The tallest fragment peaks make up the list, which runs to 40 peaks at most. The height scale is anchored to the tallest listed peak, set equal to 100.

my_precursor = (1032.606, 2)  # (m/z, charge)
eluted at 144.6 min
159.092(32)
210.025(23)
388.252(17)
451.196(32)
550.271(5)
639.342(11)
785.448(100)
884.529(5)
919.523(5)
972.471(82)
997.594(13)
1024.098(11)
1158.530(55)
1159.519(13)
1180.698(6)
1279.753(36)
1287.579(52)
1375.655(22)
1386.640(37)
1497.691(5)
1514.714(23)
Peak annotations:
y4 388.252
y8 785.448
y9 884.529
y17 2+ 919.523
y10 997.594
p-NH3 2+ 1024.098
b10 1180.698
b11 1279.753
Sequences that fit:
1. ILLNNEELKLVPGKDGALK, probable
Explained intensity: 33% | Bonds covered: 5 of 18 | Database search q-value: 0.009 | Residues the ladder does not order: L3-K9, P12-D15, G16-K19

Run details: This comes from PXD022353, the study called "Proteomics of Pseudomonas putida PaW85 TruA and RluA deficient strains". The sample was taken from Pseudomonas putida KT2440. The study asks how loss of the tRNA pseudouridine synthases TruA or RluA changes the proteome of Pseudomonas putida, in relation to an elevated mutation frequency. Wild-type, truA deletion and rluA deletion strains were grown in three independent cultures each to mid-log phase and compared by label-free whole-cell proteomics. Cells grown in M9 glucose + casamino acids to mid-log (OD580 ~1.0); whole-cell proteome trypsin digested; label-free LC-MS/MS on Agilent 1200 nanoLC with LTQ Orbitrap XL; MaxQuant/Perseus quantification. Conditions of this sample: strain: PaW85 (KT2440 isogenic); material: whole cells; genotype: rluA deletion; medium: M9 glucose + casamino acids; time: mid-log phase. Protease used: trypsin. The experiment used LTQ Orbitrap XL as its mass spectrometer.